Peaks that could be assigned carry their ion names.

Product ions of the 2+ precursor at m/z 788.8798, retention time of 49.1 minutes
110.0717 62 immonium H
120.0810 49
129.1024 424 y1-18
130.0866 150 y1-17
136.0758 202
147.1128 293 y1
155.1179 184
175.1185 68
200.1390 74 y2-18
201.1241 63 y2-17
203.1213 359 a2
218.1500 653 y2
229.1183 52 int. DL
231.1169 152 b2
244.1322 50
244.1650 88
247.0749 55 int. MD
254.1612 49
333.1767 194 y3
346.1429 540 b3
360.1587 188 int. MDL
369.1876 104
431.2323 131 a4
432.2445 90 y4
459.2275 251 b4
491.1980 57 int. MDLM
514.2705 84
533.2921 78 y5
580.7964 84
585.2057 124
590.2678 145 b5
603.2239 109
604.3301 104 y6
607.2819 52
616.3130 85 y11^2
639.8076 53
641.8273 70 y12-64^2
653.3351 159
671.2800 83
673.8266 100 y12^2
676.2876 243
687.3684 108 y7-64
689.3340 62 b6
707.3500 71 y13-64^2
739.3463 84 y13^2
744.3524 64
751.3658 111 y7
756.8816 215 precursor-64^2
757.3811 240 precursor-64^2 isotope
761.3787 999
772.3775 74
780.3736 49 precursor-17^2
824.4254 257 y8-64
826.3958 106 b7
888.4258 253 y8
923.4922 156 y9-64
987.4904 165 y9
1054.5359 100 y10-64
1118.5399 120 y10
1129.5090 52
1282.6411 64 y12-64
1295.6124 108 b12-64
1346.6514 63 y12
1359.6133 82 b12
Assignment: VMDLMVHM(ox)ATVDAK
How sure: very strong
Could also be: n/a
Modified residues: oxidation on M8
Formula: C66H113N17O21S3
Monoisotopic mass: 1575.7459 Da
Mass error: -0.5 ppm
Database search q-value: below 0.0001
Protein: Glyceraldehyde-3-phosphate dehydrogenase (GAP, D7FSU9)
Measured neutral mass: 1575.745 Da
Order taken from the database: none

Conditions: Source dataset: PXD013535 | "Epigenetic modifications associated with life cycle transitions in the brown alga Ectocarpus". The origin of the sample is Ectocarpus siliculosus. Enzyme: trypsin. Instrument used: Q Exactive HF-X. Fragmentation used: HCD.